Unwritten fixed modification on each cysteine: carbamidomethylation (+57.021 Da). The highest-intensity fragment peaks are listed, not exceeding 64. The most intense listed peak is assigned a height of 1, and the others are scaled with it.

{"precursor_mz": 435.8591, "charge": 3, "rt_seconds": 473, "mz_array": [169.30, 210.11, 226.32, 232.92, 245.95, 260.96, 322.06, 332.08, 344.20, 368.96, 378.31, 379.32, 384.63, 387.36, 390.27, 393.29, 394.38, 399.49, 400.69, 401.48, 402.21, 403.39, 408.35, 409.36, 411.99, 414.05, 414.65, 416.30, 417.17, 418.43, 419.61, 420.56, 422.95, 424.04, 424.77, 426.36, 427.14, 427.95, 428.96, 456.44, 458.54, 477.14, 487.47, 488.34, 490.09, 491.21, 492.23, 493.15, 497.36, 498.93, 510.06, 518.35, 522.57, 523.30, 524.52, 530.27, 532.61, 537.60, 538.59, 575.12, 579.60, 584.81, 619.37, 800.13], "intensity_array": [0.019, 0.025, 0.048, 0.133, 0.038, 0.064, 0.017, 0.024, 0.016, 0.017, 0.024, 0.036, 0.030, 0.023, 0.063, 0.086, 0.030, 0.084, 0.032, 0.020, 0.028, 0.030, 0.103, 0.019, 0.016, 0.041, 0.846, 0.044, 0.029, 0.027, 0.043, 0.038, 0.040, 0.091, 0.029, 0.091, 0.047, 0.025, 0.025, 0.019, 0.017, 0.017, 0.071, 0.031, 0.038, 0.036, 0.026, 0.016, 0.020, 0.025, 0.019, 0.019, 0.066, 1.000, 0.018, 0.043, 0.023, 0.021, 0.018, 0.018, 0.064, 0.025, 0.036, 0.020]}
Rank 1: M(ox)IAAM(ox)HEDEAR (prob. 0.99)
Molecular formula: C51H84N16O20S2 | Theoretical neutral mass: 1304.5489 Da | Precursor mass error: +5.0 ppm | Cleavages seen: 5 of 10 | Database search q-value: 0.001
Assigned peaks: 523.30 [y9^2] | 232.92 [a2] | 408.35 [b7^2] | 399.49 [b7-18^2] | 579.60 [y10^2] | 260.96 [b2] | 245.95 [y2] | 490.09 [y4] | 332.08 [b3]

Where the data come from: Proteins were subjected to digestion with trypsin. The spectra come from LTQ Orbitrap, and fragmentation was by CID. Low-resolution MS/MS; allow 0.5 m/z on fragment masses.